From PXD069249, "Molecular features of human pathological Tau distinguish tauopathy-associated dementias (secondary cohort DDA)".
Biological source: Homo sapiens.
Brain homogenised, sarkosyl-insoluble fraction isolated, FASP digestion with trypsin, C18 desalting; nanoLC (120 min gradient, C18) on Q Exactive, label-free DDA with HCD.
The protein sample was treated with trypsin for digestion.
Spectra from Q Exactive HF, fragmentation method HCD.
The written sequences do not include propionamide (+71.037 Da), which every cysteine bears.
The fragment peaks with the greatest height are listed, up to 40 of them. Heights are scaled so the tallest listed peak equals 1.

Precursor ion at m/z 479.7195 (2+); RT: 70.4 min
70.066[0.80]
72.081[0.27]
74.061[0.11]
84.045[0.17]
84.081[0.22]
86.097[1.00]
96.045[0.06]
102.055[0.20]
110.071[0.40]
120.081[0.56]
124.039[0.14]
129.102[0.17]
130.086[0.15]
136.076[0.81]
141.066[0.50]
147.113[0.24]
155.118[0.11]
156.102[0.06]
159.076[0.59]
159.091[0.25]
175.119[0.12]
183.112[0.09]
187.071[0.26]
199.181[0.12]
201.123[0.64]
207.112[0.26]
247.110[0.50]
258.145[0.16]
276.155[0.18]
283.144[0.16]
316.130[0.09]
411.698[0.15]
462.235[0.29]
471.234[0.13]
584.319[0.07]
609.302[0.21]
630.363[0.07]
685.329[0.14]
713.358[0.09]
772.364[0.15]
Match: GEYFWEK
Match confidence: very strong, 99%
PTMs: none
Theoretical neutral mass: 957.4232 Da
Precursor error: +1.3 ppm
Intensity explained: 43%
Protein's organism: Homo sapiens
Precursor neutral mass: 957.424 Da
Order not shown by the fragments: G1-E2
Fragment matches: 136.08 Imm-Y, 159.08 a2, 120.08 Imm-F, 462.24 y3, 187.07 b2, 159.09 Imm-W, 147.11 y1, 84.08 Imm-K-NH3, 609.30 y4, 102.06 Imm-E, 276.16 y2, 84.05 Imm-E-H2O, 129.10 y1-H2O, 258.15 y2-H2O, 130.09 y1-NH3, 772.36 y5